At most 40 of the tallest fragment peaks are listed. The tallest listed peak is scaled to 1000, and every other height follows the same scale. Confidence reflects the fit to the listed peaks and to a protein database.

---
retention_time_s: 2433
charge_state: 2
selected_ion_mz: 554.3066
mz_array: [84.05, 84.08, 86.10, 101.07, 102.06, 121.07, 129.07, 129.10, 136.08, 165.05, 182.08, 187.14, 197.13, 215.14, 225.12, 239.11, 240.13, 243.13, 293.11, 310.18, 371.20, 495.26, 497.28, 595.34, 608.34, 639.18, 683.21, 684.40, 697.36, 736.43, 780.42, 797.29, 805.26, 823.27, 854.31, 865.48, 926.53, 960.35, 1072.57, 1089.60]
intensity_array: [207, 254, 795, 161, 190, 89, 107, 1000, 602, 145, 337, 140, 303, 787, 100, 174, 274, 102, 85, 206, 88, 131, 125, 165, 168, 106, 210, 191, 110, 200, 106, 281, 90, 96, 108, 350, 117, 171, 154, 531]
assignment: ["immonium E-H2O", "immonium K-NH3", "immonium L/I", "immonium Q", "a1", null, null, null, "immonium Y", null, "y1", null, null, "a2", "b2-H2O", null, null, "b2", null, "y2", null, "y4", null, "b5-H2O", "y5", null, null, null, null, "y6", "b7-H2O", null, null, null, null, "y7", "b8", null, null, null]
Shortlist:
* EIEKLGQKY: confident, 99%
Share of listed intensity explained: 52%
Cleavages seen: 6 of 8
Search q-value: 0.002
Observed mass: 1106.599 Da
Order taken from the database: E1-I2, G6-Q7

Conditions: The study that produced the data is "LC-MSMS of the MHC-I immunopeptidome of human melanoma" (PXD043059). Sample from Homo sapiens. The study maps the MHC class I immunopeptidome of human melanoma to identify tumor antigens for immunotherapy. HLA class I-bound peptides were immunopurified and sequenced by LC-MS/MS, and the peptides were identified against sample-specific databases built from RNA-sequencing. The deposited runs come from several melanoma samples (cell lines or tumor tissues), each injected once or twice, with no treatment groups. Sample details: extract: MHC class I immunoprecipitated peptides. Proteolytic digestion was not part of the sample preparation. Instrument = orbitrap.